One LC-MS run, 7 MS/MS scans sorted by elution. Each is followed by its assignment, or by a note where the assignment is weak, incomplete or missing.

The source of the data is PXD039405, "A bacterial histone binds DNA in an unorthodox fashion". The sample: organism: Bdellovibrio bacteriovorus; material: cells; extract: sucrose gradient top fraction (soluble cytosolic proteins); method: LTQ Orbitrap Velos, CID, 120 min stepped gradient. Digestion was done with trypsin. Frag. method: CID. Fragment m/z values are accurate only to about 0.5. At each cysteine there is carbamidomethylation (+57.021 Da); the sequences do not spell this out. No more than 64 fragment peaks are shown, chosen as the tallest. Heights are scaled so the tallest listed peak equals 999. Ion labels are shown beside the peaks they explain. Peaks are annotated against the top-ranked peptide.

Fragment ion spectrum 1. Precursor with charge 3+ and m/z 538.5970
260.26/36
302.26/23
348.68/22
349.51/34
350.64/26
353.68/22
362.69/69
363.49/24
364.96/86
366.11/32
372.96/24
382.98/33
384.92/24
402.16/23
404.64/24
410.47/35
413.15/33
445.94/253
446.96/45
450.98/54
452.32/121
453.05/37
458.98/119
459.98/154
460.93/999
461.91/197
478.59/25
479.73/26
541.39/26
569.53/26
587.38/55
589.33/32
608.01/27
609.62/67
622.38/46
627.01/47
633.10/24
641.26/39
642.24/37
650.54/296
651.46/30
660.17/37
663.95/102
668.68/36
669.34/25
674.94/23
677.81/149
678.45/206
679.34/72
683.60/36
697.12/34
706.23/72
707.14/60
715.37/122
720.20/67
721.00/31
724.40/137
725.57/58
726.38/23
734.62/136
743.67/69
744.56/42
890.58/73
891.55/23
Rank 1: unidentified
Observed mass: 1612.769 Da

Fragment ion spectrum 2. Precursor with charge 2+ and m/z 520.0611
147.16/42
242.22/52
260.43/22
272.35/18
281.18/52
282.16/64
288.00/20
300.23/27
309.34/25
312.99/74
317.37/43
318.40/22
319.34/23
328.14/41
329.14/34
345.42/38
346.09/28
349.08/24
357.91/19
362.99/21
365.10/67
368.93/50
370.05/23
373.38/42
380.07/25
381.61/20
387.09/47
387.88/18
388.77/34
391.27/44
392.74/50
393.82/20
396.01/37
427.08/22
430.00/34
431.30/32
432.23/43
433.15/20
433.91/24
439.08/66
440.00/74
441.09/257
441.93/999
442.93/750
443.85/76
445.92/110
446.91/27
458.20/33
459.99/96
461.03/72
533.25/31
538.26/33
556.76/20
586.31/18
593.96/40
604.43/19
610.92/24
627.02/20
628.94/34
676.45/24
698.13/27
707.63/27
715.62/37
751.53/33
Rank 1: no confident match
Observed mass: 1038.108 Da

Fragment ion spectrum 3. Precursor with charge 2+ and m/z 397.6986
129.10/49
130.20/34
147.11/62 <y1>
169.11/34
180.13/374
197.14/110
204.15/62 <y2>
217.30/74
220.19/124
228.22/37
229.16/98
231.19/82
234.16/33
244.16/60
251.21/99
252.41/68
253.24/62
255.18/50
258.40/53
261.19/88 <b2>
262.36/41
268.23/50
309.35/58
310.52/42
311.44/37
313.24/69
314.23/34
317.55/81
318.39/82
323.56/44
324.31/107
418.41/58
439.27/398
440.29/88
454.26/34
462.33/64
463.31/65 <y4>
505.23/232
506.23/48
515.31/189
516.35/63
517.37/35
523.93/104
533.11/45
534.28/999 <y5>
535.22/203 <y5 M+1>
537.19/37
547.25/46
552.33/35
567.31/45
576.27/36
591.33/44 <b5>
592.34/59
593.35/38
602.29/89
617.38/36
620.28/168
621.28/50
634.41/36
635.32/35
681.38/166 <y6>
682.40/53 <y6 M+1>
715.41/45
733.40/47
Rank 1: LM[Oxidation]AQMGK (fairly high, 85%)
Bonds covered: 5 of 6 | Observed mass: 793.383 Da

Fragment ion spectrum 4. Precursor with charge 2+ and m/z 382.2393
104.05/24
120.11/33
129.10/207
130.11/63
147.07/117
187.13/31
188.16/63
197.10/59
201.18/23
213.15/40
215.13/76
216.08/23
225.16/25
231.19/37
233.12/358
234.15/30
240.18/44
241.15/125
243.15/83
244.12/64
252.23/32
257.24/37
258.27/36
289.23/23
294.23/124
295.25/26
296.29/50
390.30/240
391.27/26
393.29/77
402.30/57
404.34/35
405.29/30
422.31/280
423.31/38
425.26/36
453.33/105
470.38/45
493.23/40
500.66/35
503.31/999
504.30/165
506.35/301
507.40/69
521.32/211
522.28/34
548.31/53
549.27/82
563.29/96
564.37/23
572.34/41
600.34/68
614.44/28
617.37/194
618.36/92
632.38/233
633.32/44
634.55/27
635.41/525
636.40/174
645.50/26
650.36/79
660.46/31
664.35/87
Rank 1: none found
Observed mass: 762.464 Da

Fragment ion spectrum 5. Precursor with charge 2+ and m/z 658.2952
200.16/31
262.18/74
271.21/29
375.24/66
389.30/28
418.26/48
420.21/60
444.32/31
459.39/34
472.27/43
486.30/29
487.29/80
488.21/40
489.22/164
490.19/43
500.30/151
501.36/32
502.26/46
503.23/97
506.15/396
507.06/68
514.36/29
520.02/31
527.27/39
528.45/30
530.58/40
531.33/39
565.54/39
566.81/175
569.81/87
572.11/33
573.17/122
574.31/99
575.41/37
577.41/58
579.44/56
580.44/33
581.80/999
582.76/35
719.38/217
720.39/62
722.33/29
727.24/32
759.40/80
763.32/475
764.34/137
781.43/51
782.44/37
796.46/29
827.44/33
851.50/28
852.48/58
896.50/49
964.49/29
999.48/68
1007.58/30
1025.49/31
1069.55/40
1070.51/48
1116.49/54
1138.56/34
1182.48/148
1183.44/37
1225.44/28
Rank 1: no confident match
Observed mass: 1314.576 Da

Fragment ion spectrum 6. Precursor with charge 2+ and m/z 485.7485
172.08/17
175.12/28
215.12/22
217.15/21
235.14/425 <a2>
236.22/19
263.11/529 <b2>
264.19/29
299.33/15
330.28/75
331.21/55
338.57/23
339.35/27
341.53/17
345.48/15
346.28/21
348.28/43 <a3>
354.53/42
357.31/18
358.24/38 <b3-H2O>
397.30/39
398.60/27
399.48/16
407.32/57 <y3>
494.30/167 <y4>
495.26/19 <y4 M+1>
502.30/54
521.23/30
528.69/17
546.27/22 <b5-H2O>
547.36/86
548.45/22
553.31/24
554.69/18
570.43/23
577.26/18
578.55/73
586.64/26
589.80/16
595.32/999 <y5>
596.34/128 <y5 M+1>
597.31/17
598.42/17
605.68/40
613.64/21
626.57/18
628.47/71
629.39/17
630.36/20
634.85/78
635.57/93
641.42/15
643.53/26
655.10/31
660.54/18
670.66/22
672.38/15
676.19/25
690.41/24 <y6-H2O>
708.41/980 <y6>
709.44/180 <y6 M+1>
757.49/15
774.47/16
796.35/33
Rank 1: DFITSPYK (medium, 75%)
Observed mass: 969.482 Da

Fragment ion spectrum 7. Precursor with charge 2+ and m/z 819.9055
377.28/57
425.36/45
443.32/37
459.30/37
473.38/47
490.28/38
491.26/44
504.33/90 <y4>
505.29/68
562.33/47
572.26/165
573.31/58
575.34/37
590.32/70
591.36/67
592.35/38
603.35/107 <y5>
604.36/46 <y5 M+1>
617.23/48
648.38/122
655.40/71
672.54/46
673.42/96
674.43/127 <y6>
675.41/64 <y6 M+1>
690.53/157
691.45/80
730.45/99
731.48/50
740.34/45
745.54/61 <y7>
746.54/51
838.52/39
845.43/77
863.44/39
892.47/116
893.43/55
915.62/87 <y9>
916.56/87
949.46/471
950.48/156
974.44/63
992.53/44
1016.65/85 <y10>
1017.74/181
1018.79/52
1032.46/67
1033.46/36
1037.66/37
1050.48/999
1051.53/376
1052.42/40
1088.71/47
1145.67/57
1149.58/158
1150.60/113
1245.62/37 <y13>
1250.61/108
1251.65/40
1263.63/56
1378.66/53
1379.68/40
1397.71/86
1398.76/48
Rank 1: YDDTGATLGAAVTIDR (medium, 75%) / VEM[Oxidation]LLSGDSVTALCK (very low, 5%)
Observed mass: 1637.796 Da